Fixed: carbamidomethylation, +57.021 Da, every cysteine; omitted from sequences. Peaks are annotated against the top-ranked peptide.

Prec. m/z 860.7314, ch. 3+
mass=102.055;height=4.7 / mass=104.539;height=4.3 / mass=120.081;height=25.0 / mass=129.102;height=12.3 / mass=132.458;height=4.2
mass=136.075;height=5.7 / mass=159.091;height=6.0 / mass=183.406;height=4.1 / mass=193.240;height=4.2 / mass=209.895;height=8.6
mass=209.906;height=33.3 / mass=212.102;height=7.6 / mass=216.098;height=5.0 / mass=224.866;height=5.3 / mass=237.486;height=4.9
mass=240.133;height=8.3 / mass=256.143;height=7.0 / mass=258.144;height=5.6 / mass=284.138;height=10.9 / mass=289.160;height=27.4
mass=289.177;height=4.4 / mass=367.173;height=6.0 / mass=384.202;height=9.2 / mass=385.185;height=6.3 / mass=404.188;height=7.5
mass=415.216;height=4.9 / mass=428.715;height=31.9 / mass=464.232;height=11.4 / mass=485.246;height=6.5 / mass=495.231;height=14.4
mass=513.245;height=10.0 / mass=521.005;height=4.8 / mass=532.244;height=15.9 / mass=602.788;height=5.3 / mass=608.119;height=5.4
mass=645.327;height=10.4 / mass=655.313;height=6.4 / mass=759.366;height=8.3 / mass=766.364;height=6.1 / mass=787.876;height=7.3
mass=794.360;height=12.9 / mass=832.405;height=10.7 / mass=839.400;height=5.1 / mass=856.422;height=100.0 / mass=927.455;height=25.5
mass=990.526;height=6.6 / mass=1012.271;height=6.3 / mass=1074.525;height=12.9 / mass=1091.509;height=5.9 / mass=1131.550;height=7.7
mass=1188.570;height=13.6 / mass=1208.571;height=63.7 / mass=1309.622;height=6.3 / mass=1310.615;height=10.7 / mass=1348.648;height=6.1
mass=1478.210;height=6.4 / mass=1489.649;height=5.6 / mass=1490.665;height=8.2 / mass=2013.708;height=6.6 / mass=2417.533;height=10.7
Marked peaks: 102.055 -> a1, 120.081 -> imm F, 136.075 -> imm Y, 212.102 -> internal PN, 216.098 -> internal TN, 240.133 -> b2-H2O, 258.144 -> b2, 289.160 -> y2, 404.188 -> y3, 428.715 -> y7^2, 464.232 -> y8^2, 532.244 -> y4, 645.327 -> y5, 759.366 -> y6, 839.400 -> y7-NH3, 856.422 -> y7, 927.455 -> y8, 1074.525 -> y9, 1131.550 -> y10, 1188.570 -> y11, 1489.649 -> y14
First choice: EKYGIDATNVGDEGGFAPNIQDNR - 0.90
PTMs: none
Formula: C109H166N32O41
Calculated monoisotopic mass: 2579.1888 Da
Precursor error: -6.4 ppm
Matched intensity: 49%
Bond coverage: 12 of 23
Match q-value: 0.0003
Source protein: Enolase (LOC116297526, A0A6P8I1G4)
Position in protein: 244-267

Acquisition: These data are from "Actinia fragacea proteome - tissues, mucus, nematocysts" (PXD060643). This sample is of Actinia fragacea origin. Experimental condition: extract: SDT buffer protein extract, trypsin digest. Proteins were proteolysed with trypsin. Which instrument? Q Exactive HF.